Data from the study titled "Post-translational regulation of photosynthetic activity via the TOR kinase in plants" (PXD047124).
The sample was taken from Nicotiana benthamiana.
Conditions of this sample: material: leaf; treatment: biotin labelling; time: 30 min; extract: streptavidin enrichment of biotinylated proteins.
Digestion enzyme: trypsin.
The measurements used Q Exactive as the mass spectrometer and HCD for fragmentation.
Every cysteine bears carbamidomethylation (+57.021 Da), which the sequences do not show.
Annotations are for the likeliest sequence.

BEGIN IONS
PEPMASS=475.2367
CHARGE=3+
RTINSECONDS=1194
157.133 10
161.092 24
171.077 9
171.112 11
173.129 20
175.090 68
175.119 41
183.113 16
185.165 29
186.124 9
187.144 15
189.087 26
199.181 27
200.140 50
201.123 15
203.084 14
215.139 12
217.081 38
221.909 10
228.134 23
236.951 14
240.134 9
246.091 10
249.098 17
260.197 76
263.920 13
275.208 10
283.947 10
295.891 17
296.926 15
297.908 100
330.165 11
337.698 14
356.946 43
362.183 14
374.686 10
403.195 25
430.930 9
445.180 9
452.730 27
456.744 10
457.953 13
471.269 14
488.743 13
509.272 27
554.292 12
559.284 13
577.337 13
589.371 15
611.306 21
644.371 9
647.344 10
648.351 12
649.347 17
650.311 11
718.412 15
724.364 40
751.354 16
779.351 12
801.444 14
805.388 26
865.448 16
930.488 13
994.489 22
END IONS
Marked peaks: 175.090 = a2; 203.084 = b2; 275.208 = y2; 488.743 = y8-H2O²⁺; 554.292 = y9²⁺; 589.371 = y5; 611.306 = y10²⁺; 718.412 = y6; 801.444 = y7-CH4SO; 865.448 = y7; 930.488 = y8-CH4SO; 994.489 = y8
Peptide call: AMNLEM(+15.99)ESNLKK
Confidence: 99%
Monoisotopic mass: 1422.6847 Da | Precursor error: +2.5 ppm | Intensity explained: 18% | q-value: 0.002 | Observed mass: 1422.688 Da | Order not fixed by the main ion series: A1-M2, S8-L10